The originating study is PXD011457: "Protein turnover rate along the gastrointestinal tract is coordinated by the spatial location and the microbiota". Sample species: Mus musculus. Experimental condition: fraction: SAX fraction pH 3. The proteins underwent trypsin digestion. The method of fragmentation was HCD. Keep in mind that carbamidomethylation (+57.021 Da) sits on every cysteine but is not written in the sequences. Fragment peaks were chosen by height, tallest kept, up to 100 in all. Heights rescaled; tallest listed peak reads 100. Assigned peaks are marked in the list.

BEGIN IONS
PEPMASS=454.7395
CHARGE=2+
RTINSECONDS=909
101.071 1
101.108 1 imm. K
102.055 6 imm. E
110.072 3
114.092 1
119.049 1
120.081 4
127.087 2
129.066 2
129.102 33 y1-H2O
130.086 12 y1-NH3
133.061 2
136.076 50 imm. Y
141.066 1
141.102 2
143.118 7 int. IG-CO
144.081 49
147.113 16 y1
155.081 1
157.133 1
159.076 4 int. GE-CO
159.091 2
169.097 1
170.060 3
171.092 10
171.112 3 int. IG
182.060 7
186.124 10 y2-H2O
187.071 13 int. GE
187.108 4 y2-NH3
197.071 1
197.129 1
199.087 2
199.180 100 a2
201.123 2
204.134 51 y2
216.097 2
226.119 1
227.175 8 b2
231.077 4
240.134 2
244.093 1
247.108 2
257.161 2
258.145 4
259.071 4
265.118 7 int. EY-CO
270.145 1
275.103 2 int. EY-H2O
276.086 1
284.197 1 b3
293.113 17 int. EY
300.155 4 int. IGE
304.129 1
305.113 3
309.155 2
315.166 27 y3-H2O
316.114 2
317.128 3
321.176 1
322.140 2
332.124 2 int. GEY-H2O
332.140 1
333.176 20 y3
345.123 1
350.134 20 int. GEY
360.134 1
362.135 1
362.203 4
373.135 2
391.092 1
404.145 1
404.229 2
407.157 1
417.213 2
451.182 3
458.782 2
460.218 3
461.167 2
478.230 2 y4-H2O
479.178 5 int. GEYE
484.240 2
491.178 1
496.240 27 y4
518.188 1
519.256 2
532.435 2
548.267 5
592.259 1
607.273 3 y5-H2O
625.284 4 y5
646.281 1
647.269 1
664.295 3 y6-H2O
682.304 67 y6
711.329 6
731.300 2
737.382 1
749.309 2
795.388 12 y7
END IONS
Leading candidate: LIGEYEGK
Chance of being right: 99%
Explained intensity: 74%
Cleavages seen: 7 of 7
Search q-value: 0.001
Species: Mus musculus
Residues the ladder does not order: none